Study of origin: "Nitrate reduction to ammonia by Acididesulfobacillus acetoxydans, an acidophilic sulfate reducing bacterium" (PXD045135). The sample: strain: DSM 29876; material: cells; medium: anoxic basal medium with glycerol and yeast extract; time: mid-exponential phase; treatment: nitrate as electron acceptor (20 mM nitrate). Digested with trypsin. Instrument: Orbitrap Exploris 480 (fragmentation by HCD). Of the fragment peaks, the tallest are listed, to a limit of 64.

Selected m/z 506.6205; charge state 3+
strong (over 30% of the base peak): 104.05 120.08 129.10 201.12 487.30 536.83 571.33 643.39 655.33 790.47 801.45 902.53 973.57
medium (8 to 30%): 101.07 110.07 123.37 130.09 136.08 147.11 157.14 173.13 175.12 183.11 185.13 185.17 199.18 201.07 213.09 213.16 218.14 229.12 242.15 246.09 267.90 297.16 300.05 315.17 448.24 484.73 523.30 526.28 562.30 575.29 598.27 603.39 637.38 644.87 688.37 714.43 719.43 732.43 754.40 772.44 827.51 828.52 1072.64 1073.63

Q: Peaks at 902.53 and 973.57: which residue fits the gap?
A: The interval measures 71.04 and matches alanine (A), residue mass 71.04.

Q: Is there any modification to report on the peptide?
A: No reportable modification.

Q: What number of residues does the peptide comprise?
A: Length: 14 residues.

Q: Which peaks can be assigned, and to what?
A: 101.07 (immonium Q), 104.05 (immonium M), 129.10 (y1-H2O), 130.09 (y1-NH3), 147.11 (y1), 242.15 (AGL internal), 246.09 (b2), 297.16 (NSI-H2O internal), 315.17 (NSI internal), 487.30 (y9++), 536.83 (y10++), 603.39 (y5), 655.33 (b7-H2O), 714.43 (y6-H2O), 732.43 (y6), 827.51 (y7-H2O), 902.53 (y8), 973.57 (y9), 1072.64 (y10)

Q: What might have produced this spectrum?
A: MNSIVAGLEKIQSK (confident, 99%)

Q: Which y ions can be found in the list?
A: y1, y5, y6, y8, y9 and y10.

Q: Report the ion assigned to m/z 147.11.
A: That peak, m/z 147.11, is y1: the last residue (K), charge 1+.